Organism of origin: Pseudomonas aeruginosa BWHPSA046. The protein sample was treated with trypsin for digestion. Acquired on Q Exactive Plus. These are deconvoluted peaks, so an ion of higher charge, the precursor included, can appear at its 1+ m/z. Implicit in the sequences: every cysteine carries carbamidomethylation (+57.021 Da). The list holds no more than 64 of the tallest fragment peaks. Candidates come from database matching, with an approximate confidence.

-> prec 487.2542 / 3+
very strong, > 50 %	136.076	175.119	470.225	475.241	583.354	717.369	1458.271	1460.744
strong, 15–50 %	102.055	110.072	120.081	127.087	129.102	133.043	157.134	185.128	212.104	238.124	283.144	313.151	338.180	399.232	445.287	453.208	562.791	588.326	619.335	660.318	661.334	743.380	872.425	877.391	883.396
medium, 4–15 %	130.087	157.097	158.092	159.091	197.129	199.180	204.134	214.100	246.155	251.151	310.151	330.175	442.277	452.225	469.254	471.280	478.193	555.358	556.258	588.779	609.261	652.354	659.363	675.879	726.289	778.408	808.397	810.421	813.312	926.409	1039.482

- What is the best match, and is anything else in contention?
  RELALCELHYR (prob. 0.99)

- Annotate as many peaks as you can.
    175.119 y1+
  583.354 b5+
  136.076 imm. Y
  475.241 y3+
  717.369 y5+
  110.072 imm. H
  588.326 y4+
  133.043 imm. C(cam)
  338.180 y2+
  872.425 b7+
  102.055 imm. E
  238.124 y3++
  743.380 b6+
  877.391 y6+
  399.232 b3+
  555.358 a5+
  158.092 y1-NH3+

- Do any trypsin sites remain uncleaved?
  1 left uncut: after R1.